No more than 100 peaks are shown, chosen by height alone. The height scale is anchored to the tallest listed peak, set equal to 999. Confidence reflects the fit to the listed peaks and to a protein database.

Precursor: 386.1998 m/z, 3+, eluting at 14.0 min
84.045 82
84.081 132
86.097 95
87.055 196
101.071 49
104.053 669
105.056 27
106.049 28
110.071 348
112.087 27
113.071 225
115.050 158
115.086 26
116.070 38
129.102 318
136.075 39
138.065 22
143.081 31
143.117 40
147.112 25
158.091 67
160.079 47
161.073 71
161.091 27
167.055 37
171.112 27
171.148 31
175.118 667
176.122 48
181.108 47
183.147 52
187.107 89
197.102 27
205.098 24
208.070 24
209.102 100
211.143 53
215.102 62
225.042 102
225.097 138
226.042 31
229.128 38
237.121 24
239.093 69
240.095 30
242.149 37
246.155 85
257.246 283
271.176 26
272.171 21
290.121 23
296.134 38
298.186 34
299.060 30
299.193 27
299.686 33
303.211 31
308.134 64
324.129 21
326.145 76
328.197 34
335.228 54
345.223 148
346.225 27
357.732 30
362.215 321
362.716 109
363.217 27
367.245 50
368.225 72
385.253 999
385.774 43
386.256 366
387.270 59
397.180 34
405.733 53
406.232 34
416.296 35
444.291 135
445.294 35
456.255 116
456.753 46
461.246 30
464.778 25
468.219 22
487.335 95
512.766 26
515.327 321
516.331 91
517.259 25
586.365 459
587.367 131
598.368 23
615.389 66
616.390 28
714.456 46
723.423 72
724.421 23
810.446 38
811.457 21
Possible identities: {"GGMTSHAAVVAR": "99%"}
Formula: C47H81N17O15S; Protein's organism: Nitrospira moscoviensis; Observed mass: 1155.578 Da
Labelled peaks: 87.06 a2, 104.05 Imm-M, 105.06 Imm-M 13C, 110.07 Imm-H, 112.09 Imm-R-NH3, 115.05 b2, 115.09 AA-CO internal, 143.08 AA internal, 143.12 AV-CO internal, 158.09 y1-NH3, 171.11 AV internal, 175.12 y1, 176.12 y1 13C, 181.11 HA-CO internal, 197.10 SH-CO internal, 209.10 HA internal, 225.10 SH internal, 229.13 y2-NH3, 242.15 AAV internal, 246.16 y2, 296.13 SHA internal, 308.13 TSH-H2O internal, 326.15 TSH internal, 328.20 y3-NH3, 345.22 y3, 346.23 y3 13C, 362.22 y7++, 362.72 y7++ 13C, 363.22 y7++ 13C2, 397.18 TSHA internal, 405.73 y8++, 406.23 y8++ 13C, 444.29 y4, 445.29 y4 13C, 456.26 y9++, 456.75 y9++ 13C, 512.77 y10-H2O++, 515.33 y5, 516.33 y5 13C, 586.37 y6, 587.37 y6 13C, 723.42 y7, 724.42 y7 13C

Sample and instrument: The sample is from Nitrospira moscoviensis. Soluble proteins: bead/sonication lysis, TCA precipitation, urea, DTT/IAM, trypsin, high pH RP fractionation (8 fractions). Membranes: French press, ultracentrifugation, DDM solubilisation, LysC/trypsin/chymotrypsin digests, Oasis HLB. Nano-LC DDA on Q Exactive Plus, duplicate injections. Recorded for this sample: run type: fraction series; strain: M-1; genome: NZ_CP011801.1; material: cells; medium: NOB mineral salts medium with nitrite; setting: membrane bioreactor, steady state; extract: soluble protein fraction, high pH reversed-phase fractionated; fraction: high pH fraction 3. The digest was prepared with trypsin.